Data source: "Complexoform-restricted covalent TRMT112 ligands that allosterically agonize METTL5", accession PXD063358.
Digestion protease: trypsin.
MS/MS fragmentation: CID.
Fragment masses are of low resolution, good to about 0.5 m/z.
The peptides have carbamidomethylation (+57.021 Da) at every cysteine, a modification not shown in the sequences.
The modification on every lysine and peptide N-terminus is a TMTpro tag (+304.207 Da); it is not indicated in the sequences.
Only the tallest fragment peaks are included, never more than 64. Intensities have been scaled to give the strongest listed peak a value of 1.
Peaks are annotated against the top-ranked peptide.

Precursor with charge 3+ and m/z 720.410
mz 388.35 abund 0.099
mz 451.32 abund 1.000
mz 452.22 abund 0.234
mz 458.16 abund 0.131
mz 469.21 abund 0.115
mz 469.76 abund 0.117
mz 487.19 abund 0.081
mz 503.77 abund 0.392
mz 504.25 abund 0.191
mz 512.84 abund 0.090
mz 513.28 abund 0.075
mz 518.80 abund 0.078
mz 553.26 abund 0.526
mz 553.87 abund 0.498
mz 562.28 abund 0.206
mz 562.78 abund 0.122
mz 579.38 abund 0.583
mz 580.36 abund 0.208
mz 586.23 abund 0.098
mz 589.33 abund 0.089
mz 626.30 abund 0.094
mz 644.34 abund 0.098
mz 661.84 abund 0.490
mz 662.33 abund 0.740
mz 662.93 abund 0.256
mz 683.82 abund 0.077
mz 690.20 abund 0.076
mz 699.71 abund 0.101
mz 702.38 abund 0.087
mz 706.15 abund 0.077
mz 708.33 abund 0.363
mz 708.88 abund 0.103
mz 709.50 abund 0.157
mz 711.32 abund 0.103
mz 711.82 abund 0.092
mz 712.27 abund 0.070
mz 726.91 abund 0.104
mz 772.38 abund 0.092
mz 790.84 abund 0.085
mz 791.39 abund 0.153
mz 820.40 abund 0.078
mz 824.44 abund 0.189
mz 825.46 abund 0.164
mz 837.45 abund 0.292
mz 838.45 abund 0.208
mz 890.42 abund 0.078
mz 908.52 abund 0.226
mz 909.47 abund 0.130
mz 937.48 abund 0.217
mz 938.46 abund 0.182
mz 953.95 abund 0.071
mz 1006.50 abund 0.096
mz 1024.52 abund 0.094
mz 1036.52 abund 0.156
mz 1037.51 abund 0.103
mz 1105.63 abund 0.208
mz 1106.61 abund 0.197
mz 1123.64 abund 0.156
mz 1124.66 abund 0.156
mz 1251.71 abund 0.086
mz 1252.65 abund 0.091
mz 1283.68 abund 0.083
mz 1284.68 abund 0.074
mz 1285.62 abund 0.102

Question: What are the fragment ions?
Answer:
451.32: y1+
452.22: y1+ 13C
503.77: b7-H2O++
512.84: b7++
518.80: y6++
553.26: b8-H2O++
562.78: b8++
579.38: y2+
580.36: y2+ 13C
626.30: b9++
662.33: b10++
708.33: y3+
711.32: b4+
726.91: b11++
791.39: b12++
820.40: y4-NH3+
824.44: b5+
837.45: y4+
890.42: y5-H2O+
908.52: y5+
909.47: y5+ 13C
937.48: b6+
1024.52: b7+
1036.52: y6+
1037.51: y6+ 13C
1105.63: b8-H2O+
1123.64: b8+
1251.71: b9+

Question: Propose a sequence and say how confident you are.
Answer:
1. ATAYILSVQAEEQK [firm, 99%]

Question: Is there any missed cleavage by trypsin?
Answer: Zero missed sites.